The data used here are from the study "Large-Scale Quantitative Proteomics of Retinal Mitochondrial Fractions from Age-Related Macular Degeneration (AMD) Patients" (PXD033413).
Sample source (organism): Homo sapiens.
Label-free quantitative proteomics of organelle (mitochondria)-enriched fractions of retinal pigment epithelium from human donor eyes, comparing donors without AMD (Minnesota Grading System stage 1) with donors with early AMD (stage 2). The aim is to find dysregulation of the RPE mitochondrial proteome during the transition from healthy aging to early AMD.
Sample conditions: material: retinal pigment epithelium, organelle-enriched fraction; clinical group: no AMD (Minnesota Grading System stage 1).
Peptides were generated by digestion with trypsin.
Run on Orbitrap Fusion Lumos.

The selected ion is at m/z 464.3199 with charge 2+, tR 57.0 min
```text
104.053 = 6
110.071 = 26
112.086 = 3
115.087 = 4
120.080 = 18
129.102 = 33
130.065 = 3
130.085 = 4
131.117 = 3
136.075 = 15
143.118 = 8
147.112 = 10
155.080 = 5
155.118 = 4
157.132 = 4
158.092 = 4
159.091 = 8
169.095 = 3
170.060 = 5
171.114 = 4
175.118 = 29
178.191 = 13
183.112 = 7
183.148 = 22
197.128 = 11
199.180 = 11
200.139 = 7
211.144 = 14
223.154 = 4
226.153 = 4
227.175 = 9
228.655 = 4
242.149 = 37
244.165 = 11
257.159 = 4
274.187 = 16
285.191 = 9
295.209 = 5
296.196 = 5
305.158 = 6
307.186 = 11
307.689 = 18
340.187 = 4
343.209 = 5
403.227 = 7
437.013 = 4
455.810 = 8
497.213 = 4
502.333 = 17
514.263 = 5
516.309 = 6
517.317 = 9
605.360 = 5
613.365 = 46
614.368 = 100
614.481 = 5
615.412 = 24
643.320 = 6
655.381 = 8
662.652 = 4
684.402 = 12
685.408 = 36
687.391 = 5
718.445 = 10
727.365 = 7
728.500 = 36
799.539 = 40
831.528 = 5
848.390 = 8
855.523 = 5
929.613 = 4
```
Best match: KAILTLLR (99%)
Elemental formula: C43H82N12O10
Monoisotopic mass: 926.6277 Da
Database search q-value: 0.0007
Taxon: Homo sapiens
Labelled peaks: 112.086 -> Imm-R-NH3, 158.092 -> y1-NH3, 175.118 -> y1, 183.112 -> b2-NH3, 200.139 -> b2, 295.209 -> b3-H2O, 296.196 -> b3-NH3, 455.810 -> p-NH3++, 502.333 -> y4, 615.412 -> y5, 728.500 -> y6, 799.539 -> y7
Apparently also in the isolation window: AGLAPLEVR/2 at m/z 463.28, with 242.149 -> b3, 274.187 -> y2, 403.227 -> y3, 516.309 -> y4, 613.365 -> y5, 684.402 -> y6